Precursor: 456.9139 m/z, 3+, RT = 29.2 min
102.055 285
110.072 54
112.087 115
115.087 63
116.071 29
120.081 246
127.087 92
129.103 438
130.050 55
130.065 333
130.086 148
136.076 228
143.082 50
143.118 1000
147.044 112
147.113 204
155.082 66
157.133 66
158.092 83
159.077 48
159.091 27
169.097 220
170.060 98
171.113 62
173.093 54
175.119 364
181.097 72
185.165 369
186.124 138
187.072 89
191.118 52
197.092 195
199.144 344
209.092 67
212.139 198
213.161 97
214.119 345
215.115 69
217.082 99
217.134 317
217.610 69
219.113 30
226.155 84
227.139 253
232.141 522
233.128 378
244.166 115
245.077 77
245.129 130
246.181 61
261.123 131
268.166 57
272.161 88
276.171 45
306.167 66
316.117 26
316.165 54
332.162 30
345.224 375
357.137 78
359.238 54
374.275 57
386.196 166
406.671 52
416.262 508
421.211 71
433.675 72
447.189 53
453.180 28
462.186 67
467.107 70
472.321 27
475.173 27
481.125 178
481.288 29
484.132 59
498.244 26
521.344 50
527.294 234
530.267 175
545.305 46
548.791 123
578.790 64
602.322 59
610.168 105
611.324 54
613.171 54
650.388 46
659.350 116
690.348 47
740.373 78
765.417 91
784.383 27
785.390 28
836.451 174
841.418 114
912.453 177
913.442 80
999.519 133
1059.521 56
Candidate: LVPFATELH(+57.02)ER
How sure: 0.55
Competing matches: LVPFATELHE(+57.02)R, 0.20
The site of the modification is ambiguous.
Neutral mass: 1367.720 Da
Identified fragments, assuming the first: 185.165 a_2, 175.119 y_1, 102.055 imm. E, 120.081 imm. F, 912.453 y_7, 530.267 y_8^2, 386.196 y_9^3, 112.087 imm. R-NH3, 841.418 y_6, 213.161 b_2, 158.092 y_1-NH3, 740.373 y_5, 421.211 y_6^2, 306.167 y_4^2, 578.790 y_9^2, 1059.521 y_8, 611.324 y_4, 110.072 imm. H, 498.244 y_3

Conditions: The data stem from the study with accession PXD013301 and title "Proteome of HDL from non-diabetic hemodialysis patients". The sample is from Homo sapiens. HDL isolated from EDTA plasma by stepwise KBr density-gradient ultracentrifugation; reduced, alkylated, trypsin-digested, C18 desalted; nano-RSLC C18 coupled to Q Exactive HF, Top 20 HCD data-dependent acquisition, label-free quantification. Experimental condition: material: HDL from plasma; clinical group: hemodialysis, non-diabetic. Proteins were subjected to digestion with trypsin.